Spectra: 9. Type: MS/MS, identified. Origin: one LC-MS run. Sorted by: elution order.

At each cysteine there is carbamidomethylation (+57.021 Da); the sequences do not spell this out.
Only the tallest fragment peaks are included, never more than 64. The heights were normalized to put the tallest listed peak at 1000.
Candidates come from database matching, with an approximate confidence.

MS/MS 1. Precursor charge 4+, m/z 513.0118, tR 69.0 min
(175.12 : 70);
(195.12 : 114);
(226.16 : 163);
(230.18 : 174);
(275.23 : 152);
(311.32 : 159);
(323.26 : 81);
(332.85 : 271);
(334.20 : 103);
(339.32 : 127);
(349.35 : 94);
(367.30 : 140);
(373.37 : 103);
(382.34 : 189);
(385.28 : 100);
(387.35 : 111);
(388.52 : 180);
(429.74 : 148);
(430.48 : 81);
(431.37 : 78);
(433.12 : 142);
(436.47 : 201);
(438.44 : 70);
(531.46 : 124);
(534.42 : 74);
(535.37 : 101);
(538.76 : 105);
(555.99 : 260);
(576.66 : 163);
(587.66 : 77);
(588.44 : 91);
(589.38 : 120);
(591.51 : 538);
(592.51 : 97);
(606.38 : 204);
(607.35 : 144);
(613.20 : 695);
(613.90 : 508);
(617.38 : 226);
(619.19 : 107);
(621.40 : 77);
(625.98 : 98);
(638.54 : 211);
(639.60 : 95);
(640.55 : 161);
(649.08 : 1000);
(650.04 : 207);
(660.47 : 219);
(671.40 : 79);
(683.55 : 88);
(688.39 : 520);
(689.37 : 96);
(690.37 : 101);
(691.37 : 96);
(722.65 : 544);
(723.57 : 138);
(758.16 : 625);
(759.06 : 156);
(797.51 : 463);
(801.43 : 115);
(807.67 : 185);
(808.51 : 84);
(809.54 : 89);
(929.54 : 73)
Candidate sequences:
1. GHQLVAFDADHIRPTTDR	high, 99%
Labelled peaks:
| m/z | ion |
|---|---|
| 649.08 | y11^2 |
| 758.16 | y13^2 |
| 722.65 | y12^2 |
| 591.51 | y10^2 |
| 555.99 | y9^2 |
| 606.38 | b6 |
| 807.67 | y14^2 |
| 433.12 | y11^3 |
| 589.38 | y5 |
| 195.12 | b2 |
| 535.37 | b5 |
| 323.26 | b3 |
| 175.12 | y1 |

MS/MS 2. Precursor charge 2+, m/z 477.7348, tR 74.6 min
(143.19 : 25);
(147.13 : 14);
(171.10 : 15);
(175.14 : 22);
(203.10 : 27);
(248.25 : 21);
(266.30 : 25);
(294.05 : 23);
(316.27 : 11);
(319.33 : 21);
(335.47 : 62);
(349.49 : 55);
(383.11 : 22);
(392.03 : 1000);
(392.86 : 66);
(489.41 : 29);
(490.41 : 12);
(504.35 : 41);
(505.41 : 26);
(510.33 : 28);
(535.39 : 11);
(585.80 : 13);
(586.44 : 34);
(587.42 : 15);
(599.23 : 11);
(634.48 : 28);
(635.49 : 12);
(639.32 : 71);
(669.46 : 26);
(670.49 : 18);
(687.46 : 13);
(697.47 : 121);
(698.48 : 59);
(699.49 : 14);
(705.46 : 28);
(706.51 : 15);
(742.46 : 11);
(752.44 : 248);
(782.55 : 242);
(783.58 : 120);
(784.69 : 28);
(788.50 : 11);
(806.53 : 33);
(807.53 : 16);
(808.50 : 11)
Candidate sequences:
1. AMLESFEK	fairly high, 90%
Labelled peaks:
| m/z | ion |
|---|---|
| 752.44 | y6 |
| 639.32 | y5 |
| 504.35 | a5 |
| 510.33 | y4 |
| 203.10 | b2 |
| 175.14 | a2 |

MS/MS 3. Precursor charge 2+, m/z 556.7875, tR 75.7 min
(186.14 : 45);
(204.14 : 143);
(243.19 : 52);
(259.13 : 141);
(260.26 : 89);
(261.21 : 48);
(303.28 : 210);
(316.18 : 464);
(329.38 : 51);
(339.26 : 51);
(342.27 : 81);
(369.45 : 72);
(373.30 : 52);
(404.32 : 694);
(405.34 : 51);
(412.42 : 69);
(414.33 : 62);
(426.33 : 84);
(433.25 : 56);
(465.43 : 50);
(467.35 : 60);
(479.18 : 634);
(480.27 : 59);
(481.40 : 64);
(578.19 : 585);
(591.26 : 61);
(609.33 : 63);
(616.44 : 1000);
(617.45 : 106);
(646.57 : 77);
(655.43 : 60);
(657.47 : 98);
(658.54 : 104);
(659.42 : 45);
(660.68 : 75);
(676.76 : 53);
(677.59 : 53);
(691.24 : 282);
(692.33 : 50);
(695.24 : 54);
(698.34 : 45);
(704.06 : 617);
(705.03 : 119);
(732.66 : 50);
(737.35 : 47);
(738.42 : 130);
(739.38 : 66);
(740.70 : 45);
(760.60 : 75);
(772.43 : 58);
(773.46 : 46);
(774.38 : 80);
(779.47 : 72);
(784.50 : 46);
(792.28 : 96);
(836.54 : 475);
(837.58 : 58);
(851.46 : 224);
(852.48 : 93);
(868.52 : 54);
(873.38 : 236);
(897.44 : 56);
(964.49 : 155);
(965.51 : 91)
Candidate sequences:
1. EM(ox)GYVLTVGK	high, 99%
Labelled peaks:
| m/z | ion |
|---|---|
| 616.44 | y6 |
| 404.32 | y4 |
| 479.18 | b4-18 |
| 578.19 | b5-18 |
| 836.54 | y8 |
| 316.18 | b3-18 |
| 303.28 | y3 |
| 204.14 | y2 |
| 259.13 | b2-18 |
| 617.45 | y6 iso1 |
| 779.47 | y7 |
| 480.27 | b4-18 iso1 |
| 837.58 | y8 iso1 |
| 405.34 | y4 iso1 |
| 186.14 | y2-18 |

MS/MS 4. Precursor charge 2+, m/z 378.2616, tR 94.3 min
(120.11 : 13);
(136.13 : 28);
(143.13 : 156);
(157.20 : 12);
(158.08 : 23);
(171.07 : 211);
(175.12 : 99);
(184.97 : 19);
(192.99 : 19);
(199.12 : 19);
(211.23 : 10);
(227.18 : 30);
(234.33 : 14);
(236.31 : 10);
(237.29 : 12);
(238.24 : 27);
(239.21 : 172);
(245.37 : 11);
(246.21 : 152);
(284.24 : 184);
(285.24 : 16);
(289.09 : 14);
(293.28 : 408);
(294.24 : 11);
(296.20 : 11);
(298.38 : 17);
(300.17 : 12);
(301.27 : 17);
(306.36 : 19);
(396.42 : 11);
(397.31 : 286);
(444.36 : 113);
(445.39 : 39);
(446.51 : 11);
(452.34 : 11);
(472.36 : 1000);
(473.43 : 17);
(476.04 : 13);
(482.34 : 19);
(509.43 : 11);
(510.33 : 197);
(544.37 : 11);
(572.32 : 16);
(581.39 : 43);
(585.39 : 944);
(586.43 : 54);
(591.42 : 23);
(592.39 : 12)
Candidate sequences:
1. GLLILAR	high, 98%
Labelled peaks:
| m/z | ion |
|---|---|
| 472.36 | y4 |
| 585.39 | y5 |
| 293.28 | y5^2 |
| 397.31 | b4 |
| 171.07 | b2 |
| 510.33 | b5 |
| 284.24 | b3 |
| 143.13 | a2 |
| 246.21 | y2 |
| 175.12 | y1 |
| 586.43 | y5 iso1 |
| 581.39 | b6 |
| 158.08 | y1-17 |
| 473.43 | y4 iso1 |

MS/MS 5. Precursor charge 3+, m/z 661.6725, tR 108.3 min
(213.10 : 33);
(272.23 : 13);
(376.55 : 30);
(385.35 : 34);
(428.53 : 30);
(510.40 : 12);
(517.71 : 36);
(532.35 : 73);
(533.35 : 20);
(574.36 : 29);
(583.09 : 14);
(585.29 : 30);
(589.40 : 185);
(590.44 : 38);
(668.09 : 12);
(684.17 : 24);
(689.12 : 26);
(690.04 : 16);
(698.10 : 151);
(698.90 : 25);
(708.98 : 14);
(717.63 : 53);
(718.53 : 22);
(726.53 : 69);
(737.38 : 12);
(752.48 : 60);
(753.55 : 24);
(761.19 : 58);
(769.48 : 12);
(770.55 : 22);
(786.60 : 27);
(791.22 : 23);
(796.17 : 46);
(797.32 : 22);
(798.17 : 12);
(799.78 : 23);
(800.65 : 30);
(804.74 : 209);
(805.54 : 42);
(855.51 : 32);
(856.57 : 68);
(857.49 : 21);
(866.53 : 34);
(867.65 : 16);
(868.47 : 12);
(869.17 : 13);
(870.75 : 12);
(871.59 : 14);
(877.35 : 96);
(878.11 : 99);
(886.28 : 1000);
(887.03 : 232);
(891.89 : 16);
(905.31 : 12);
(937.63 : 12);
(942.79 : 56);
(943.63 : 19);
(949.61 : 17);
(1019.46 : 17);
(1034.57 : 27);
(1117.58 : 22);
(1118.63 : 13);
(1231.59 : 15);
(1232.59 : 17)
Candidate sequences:
1. VLYSSVHYPANYGFIPR	high, 99%
Labelled peaks:
| m/z | ion |
|---|---|
| 886.28 | y15^2 |
| 804.74 | y14^2 |
| 589.40 | y5 |
| 698.10 | b12^2 |
| 877.35 | y15-18^2 or y15-17^2 |
| 726.53 | b13^2 |
| 856.57 | b15^2 |
| 752.48 | y6 |
| 761.19 | y13^2 |
| 942.79 | y16^2 |
| 590.44 | y5 iso1 |
| 385.35 | y3 |
| 866.53 | y7 |
| 213.10 | b2 |
| 786.60 | b7 |
| 1034.57 | y9 |
| 753.55 | y6 iso1 |
| 1117.58 | b10 |
| 867.65 | y7 iso1 |
| 1118.63 | b10 iso1 |

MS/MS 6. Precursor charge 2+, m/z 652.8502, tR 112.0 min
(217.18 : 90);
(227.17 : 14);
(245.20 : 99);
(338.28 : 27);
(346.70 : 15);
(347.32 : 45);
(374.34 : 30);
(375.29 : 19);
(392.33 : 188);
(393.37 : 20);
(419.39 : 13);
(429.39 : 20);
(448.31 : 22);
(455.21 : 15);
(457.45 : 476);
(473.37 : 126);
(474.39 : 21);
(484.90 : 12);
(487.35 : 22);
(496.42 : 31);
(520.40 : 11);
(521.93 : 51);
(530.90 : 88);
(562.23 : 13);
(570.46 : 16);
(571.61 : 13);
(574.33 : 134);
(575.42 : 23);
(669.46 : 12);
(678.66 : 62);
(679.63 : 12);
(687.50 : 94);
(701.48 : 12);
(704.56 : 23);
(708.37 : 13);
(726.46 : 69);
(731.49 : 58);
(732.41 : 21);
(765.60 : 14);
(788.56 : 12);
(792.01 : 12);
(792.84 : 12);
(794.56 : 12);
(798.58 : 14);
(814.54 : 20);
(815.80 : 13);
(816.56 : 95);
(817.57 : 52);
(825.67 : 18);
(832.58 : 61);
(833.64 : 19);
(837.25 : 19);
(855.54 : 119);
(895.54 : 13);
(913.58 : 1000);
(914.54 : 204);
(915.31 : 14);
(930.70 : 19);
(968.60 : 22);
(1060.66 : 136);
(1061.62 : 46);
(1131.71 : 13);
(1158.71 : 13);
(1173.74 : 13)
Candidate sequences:
1. MLFPEITPTQK	high, 99%
Labelled peaks:
| m/z | ion |
|---|---|
| 913.58 | y8 |
| 457.45 | y8^2 |
| 914.54 | y8 iso1 |
| 392.33 | b3 |
| 1060.66 | y9 |
| 574.33 | y5 |
| 473.37 | y4 |
| 245.20 | b2 |
| 816.56 | y7 |
| 687.50 | y6 |
| 217.18 | a2 |
| 530.90 | y9^2 |
| 832.58 | b7 |
| 731.49 | b6 |
| 817.57 | y7 iso1 |
| 521.93 | y9-18^2 |
| 1061.62 | y9 iso1 |
| 374.34 | b3-18 |
| 575.42 | y5 iso1 |
| 448.31 | y8-18^2 |
| 732.41 | b6 iso1 |
| 474.39 | y4 iso1 |
| 393.37 | b3 iso1 |
| 833.64 | b7 iso1 |
| 1158.71 | b10 |

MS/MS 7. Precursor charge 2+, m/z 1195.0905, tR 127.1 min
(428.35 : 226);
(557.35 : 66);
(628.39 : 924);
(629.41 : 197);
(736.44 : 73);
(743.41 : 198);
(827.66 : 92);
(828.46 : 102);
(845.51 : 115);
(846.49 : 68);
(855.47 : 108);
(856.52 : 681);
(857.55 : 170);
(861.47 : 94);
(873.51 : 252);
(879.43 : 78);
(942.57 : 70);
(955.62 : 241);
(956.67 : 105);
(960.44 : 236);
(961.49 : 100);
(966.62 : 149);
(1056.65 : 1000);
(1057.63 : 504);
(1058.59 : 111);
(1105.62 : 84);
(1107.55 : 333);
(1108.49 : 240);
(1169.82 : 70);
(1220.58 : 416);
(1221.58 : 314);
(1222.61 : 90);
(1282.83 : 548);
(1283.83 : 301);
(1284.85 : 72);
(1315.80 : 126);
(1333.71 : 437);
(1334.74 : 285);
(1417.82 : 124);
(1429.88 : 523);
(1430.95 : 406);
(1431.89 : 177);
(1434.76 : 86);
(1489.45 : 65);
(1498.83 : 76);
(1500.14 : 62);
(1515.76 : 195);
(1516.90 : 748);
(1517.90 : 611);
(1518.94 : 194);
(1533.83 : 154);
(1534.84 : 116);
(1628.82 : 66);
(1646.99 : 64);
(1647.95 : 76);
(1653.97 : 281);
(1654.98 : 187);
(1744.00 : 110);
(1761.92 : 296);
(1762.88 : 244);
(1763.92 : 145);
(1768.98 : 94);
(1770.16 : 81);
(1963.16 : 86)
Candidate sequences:
1. VEGGDYDHSFIITVLDAEGVPR	high, 99%
Labelled peaks:
| m/z | ion |
|---|---|
| 1056.65 | y10 |
| 628.39 | y6 |
| 1516.90 | y14 |
| 856.52 | y8 |
| 1517.90 | y14 iso1 |
| 1282.83 | y12 |
| 1429.88 | y13 |
| 1057.63 | y10 iso1 |
| 1333.71 | b12 |
| 1220.58 | b11 |
| 1430.95 | y13 iso1 |
| 1107.55 | b10 |
| 1221.58 | b11 iso1 |
| 1283.83 | y12 iso1 |
| 1761.92 | b16 |
| 1334.74 | b12 iso1 |
| 1653.97 | y15 |
| 873.51 | b8 |
| 1762.88 | b16 iso1 |
| 955.62 | y9 |
| 1108.49 | b10 iso1 |
| 960.44 | b9 |
| 428.35 | y4 |
| 743.41 | y7 |
| 629.41 | y6 iso1 |
| 1515.76 | b14-18 |
| 1654.98 | y15 iso1 |
| 857.55 | y8 iso1 |
| 1533.83 | b14 |
| 966.62 | y17^2 |
| 1534.84 | b14 iso1 |
| 845.51 | a8 |
| 1744.00 | b16-18 |
| 855.47 | b8-18 |
| 956.67 | y9 iso1 |
| 961.49 | b9 iso1 |
| 1768.98 | y16 |
| 827.66 | y15^2 |
| 1434.76 | b13 |
| 1770.16 | y16 iso1 |
| 1498.83 | y14-18 |
| 1647.95 | b15 iso1 |
| 736.44 | b7 |
| 942.57 | b9-18 |
| 1169.82 | y11 |
| 557.35 | y5 |
| 1628.82 | b15-18 |
| 1646.99 | b15 |

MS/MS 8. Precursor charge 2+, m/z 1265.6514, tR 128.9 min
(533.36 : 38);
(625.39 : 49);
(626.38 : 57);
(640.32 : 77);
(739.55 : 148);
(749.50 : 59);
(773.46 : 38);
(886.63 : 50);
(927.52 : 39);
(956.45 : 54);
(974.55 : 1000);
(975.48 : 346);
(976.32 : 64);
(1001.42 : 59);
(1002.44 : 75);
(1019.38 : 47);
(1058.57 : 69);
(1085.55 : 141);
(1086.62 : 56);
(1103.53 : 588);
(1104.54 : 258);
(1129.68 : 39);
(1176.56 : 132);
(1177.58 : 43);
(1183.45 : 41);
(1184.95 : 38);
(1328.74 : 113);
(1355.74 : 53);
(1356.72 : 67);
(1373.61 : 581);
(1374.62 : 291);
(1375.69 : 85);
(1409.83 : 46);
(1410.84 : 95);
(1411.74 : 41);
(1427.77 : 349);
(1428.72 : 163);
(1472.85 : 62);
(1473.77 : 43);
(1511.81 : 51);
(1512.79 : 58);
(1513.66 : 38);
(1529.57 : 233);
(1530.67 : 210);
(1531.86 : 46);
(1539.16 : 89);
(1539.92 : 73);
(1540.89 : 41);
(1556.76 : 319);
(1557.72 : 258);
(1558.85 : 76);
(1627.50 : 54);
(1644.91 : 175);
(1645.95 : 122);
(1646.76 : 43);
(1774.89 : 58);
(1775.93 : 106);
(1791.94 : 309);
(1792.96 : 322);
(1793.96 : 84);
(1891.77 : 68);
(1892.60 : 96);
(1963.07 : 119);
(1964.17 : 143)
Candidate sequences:
1. VLDGAIAVFDGVNGVEPQSETVWK	fairly high, 90%
Labelled peaks:
| m/z | ion |
|---|---|
| 974.55 | y8 |
| 1103.53 | y9 |
| 1373.61 | y12 |
| 1427.77 | b15 |
| 975.48 | y8 iso1 |
| 1792.96 | y16 iso1 |
| 1556.76 | b16 |
| 1791.94 | y16 |
| 1374.62 | y12 iso1 |
| 1557.72 | b16 iso1 |
| 1104.54 | y9 iso1 |
| 1529.57 | y14 |
| 1530.67 | y14 iso1 |
| 1644.91 | y15 |
| 1428.72 | b15 iso1 |
| 739.55 | b8 |
| 1085.55 | y9-18 |
| 1645.95 | y15 iso1 |
| 1328.74 | b14 |
| 1410.84 | b15-17 |
| 640.32 | b7 |
| 1058.57 | b11 |
| 1356.72 | y12-17 |
| 1472.85 | y13 |
| 1001.42 | b10 |
| 749.50 | y6 |
| 1774.89 | y16-17 |
| 1512.79 | y14-17 |
| 956.45 | y8-18 |
| 1355.74 | y12-18 |
| 1511.81 | y14-18 |
| 886.63 | b9 |
| 1409.83 | b15-18 |
| 1473.77 | y13 iso1 |
| 1411.74 | b15-17 iso1 |
| 1129.68 | a12 |
| 1513.66 | y14-17 iso1 |
| 533.36 | y4 |

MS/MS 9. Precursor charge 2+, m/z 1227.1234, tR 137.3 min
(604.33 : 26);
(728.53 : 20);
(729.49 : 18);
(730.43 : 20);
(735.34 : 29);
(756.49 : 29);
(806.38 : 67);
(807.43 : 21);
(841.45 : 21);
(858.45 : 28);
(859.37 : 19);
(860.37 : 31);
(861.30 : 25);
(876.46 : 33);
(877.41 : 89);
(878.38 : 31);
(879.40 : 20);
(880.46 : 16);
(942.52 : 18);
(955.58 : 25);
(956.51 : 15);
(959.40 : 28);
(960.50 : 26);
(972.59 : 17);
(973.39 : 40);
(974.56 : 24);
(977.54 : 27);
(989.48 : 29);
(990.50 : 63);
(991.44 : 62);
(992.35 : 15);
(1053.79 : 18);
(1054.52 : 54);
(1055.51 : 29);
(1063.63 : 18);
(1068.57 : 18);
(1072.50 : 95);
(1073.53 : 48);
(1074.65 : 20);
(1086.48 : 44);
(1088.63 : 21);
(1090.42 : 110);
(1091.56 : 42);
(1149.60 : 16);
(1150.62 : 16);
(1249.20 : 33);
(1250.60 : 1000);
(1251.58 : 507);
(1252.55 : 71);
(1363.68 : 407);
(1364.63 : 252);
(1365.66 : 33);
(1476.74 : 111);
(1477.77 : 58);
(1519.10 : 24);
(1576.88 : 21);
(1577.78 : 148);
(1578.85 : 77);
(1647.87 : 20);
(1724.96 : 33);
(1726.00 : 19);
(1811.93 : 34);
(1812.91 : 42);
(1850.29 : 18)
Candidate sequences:
1. LVDQGESFTLLPYLAAMDVQDK	high, 99%
Labelled peaks:
| m/z | ion |
|---|---|
| 1250.60 | y11 |
| 1251.58 | y11 iso1 |
| 1363.68 | y12 |
| 1364.63 | y12 iso1 |
| 1577.78 | y14 |
| 1476.74 | y13 |
| 1090.42 | b10 |
| 1072.50 | b10-18 |
| 877.41 | y8 |
| 1578.85 | y14 iso1 |
| 806.38 | y7 |
| 990.50 | y9 |
| 1477.77 | y13 iso1 |
| 1054.52 | y19-18^2 |
| 1091.56 | b10 iso1 |
| 1812.91 | y16 iso1 |
| 973.39 | y9-17 |
| 1811.93 | y16 |
| 1724.96 | y15 |
| 876.46 | b8 |
| 878.38 | y8 iso1 |
| 860.37 | y8-17 |
| 735.34 | y6 |
| 858.45 | b8-18 |
| 959.40 | b9-18 |
| 977.54 | b9 |
| 604.33 | y5 |
| 974.56 | y9-17 iso1 |
| 807.43 | y7 iso1 |
| 1576.88 | b14 |
| 1647.87 | b15 |
| 1726.00 | y15 iso1 |

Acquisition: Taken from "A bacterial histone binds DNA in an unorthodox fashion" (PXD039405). Proteolysis: trypsin. Fragmentation: CID. Fragment m/z values are accurate only to about 0.5.